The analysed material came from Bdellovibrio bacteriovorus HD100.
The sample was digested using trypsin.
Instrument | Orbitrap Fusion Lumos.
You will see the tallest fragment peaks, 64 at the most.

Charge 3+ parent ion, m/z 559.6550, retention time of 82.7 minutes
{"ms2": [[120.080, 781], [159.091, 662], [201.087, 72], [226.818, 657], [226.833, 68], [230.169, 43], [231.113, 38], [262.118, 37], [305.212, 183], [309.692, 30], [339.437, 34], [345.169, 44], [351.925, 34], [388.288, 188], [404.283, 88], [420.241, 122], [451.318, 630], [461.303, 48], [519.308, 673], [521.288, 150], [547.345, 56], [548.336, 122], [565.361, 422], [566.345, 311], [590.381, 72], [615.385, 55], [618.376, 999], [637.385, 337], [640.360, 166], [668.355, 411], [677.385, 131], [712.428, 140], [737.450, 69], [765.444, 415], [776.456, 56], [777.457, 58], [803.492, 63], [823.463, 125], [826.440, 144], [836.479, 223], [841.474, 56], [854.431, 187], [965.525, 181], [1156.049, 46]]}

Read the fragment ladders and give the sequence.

Taking the precursor at m/z 559.6550 with its charge of 3+, we get a neutral mass of 1675.943 Da.

Starting from water plus a proton (19.018), the y series reads from the C-terminus:
y1 451.318: +432.300 = K(+304.21)
y2 565.361: +114.043 = N
y3 712.428: +147.067 = F
y4 841.474: +129.046 = E
Gap between the last y ion and the whole peptide (MH+): 835.48 = a stretch that the mass alone does not identify

b series | from N-terminus | start H+ (1.007):
b1 404.283: +403.276 = V with the terminal +304.21
b2 519.308: +115.025 = D
b3 618.376: +99.068 = V
b4 765.444: +147.068 = F
b5 836.479: +71.035 = A
b6 965.525: +129.046 = E
From the end of the b ladder to the whole peptide (MH+, less water): 693.41 = a stretch that the mass alone does not identify

Calculated mass 1675.943 Da; matched peptide [+304.2071]-VDVFAEFNK[+304.2071].

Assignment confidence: confident
Fragment ions:
451.318	y_1
565.361	y_2
712.428	y_3
841.474	y_4
404.283	b_1
519.308	b_2
618.376	b_3
765.444	b_4
836.479	b_5
965.525	b_6
548.336	y_2-NH3
823.463	y_4-H2O
521.288	y_6-H2O++
590.381	a_3
737.450	a_4
201.087	AE internal
262.118	FN internal
120.080	immonium F
305.212	cleaved tag